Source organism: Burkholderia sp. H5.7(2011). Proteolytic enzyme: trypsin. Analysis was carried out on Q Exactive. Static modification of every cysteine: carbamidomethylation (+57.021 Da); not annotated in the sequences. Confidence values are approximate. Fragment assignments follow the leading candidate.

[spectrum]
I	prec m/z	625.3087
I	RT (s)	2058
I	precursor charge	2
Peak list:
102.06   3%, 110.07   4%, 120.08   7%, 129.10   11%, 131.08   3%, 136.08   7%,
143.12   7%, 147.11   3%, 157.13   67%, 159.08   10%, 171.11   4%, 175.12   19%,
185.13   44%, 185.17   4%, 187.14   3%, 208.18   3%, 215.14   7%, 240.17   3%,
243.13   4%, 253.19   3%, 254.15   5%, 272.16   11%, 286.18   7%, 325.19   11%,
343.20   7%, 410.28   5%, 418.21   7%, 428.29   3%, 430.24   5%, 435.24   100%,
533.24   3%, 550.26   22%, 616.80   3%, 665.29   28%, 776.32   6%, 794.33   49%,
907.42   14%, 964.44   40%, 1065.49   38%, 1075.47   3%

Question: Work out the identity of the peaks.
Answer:
mz,ion
175.12,y1 +R
435.24,y3 +PY
550.26,y4 +D
665.29,y5 +D
794.33,y6 +E
907.42,y7 +L
964.44,y8 +G
1065.49,y9 +T
533.24,y9 2+
185.13,b2 +AL
286.18,b3 +T
343.20,b4 +G
418.21,y3-NH3
776.32,y6-H2O
325.19,b4-H2O
157.13,a2
131.08,internal TG-CO
143.12,internal GL-CO
159.08,internal TG
171.11,internal GL
187.14,internal LT-CO
215.14,internal LT
243.13,internal LE
254.15,internal LTG-H2O
272.16,internal LTG
102.06,imm E
136.08,imm Y

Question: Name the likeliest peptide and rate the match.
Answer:
1. ALTGLEDDPYR: secure, 99%